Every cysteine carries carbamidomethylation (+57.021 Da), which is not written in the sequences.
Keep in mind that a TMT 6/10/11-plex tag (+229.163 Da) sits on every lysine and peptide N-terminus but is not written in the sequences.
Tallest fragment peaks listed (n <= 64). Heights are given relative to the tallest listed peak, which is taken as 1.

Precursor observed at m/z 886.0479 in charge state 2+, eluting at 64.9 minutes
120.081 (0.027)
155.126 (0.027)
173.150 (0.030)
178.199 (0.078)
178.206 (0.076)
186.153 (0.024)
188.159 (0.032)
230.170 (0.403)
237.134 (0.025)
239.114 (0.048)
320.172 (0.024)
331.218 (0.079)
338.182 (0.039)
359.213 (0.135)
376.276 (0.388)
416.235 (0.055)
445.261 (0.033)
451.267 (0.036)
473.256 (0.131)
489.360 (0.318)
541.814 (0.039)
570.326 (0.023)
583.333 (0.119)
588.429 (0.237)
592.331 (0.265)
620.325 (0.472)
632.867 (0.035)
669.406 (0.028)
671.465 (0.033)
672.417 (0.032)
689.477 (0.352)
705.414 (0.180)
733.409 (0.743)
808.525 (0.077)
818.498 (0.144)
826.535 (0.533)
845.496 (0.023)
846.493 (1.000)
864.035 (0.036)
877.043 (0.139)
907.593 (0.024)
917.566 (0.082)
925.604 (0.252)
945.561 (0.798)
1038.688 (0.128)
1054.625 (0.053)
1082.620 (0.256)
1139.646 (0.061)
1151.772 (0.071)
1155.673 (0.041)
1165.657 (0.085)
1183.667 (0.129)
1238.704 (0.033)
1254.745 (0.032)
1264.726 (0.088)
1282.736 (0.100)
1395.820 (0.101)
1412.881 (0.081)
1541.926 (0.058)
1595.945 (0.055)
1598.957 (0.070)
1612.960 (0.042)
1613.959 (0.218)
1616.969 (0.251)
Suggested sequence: EGGFLLVHTVLK
Posterior probability: 0.99
Mods: only the fixed ones | Formula: C78[13C]8H141N17[15N]2O20 | Precursor error: +0.2 ppm | Share of listed intensity explained: 88% | Source protein: Fatty acid synthase (Fasn, P19096) | Position in protein: 1333-1344 | Species: Mus musculus | Measured neutral mass: 1770.081 Da | Residues the ladder does not order: none
Ion assignments: 120.08 = F immonium; 230.17 = intact tag; 237.13 = int VH; 239.11 = int HT; 320.17 = int VHT-H2O; 331.22 = a1; 338.18 = int VHT; 359.21 = b1; 376.28 = y1; 416.24 = b2; 445.26 = a3; 451.27 = int LVHT; 473.26 = b3; 489.36 = y2; 541.81 = b8(2+); 583.33 = b9-H2O(2+); 588.43 = y3; 592.33 = a4; 620.33 = b4; 632.87 = b10-H2O(2+); 671.47 = y4-H2O; 689.48 = y4; 705.41 = a5; 733.41 = b5; 808.53 = y5-H2O; 818.50 = a6; 826.54 = y5; 846.49 = b6; 877.04 = precursor-H2O(2+); 907.59 = y6-H2O; 917.57 = a7; 925.60 = y6; 945.56 = b7; 1038.69 = y7; 1054.63 = a8; 1082.62 = b8; 1151.77 = y8; 1155.67 = a9; 1165.66 = b9-H2O; 1183.67 = b9; 1254.75 = a10; 1264.73 = b10-H2O; 1282.74 = b10; 1395.82 = b11; 1412.88 = y11

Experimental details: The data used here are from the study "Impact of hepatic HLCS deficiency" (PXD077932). The analysed material came from Mus musculus. Sample conditions: run type: fraction series; material: liver; genotype: Hlcs floxed; time: 24 h fasted; tmt mix: eGFP-injected control and iCre-injected Hlcs liver knockout; fraction: 12. Peptides were produced with trypsin as the protease. The instrument was Orbitrap Fusion Lumos, and the fragmentation method was HCD.